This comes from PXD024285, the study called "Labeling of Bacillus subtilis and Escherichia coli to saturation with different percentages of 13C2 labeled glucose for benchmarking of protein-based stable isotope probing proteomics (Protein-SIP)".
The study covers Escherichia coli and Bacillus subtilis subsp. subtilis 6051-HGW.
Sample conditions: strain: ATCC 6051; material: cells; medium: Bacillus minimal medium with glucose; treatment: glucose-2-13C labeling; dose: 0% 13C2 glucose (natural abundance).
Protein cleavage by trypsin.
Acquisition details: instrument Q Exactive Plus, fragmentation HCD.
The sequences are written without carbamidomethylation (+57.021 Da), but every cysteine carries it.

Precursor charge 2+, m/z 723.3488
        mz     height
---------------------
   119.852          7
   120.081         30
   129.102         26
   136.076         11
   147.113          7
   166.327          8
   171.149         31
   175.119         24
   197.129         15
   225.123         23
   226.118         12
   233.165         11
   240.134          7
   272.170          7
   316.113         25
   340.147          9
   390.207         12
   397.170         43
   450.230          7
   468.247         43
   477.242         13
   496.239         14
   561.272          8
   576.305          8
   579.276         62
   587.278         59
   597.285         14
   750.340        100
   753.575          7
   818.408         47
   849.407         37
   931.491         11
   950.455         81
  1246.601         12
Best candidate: (-17.03)-QLDGVTVYGPEER, 99%
Modifications: cyclisation to pyroglutamate on the N-terminus
Molecular formula: C63H96N16O23
Calculated mass: 1444.6834 Da
Precursor mass error: -0.3 ppm
Backbone bonds with an ion: 8 of 12
Protein's organism: Bacillus subtilis
Measured neutral mass: 1444.683 Da
Residues the ladder does not order: Q1-L2, G9-E12
Peak labels: 175.119 (y1 +R); 587.278 (y5); 750.340 (y6 +Y); 849.407 (y7 +V); 950.455 (y8 +T); 225.123 (b2 +(-17.03)-QL); 340.147 (b3 +D); 397.170 (b4 +G); 496.239 (b5 +V); 597.285 (b6 +T); 579.276 (b6-H2O); 197.129 (a2); 468.247 (a5); 136.076 (imm. Y)